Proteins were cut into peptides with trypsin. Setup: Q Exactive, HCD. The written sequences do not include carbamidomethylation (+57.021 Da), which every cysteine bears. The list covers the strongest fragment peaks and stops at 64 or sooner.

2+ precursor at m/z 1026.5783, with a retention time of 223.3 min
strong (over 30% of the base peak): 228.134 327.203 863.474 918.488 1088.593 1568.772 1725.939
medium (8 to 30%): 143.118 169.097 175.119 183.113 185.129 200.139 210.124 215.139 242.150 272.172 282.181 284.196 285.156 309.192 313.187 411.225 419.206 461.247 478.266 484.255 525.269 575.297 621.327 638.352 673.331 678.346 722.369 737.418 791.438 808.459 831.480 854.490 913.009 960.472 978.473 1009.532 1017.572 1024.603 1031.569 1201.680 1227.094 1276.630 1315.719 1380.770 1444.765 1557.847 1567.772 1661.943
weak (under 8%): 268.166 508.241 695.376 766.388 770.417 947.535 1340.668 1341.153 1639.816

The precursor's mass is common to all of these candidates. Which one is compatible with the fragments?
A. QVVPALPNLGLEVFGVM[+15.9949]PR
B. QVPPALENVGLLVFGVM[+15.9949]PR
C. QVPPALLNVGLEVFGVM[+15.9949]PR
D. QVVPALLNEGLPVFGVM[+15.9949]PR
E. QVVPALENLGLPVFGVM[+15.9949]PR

E (QVVPALENLGLPVFGVM[+15.9949]PR).

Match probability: 90%
Explained peaks:
169.10,int(PA)
175.12,y1
185.13,int(AL)
200.14,a2
210.12,b2-18
228.13,b2
268.17,int(VPA)
272.17,y2
282.18,int(PAL)
284.20,int(LGL)
285.16,int(NLG)
309.19,b3-18
327.20,b3
411.23,int(PALE)
419.21,y3
478.27,b5-17
525.27,int(PALEN)
575.30,y5
638.35,int(PALENL)
722.37,y6
737.42,b7
770.42,y14-18^2
854.49,y8-64
863.47,y16^2
913.01,y17^2
918.49,y8
1017.57,prec-18^2
1031.57,y9
1088.59,y10
1201.68,y11
1315.72,y12
1380.77,y13-64
1444.77,y13
1557.85,y14
1661.94,y16-64
1725.94,y16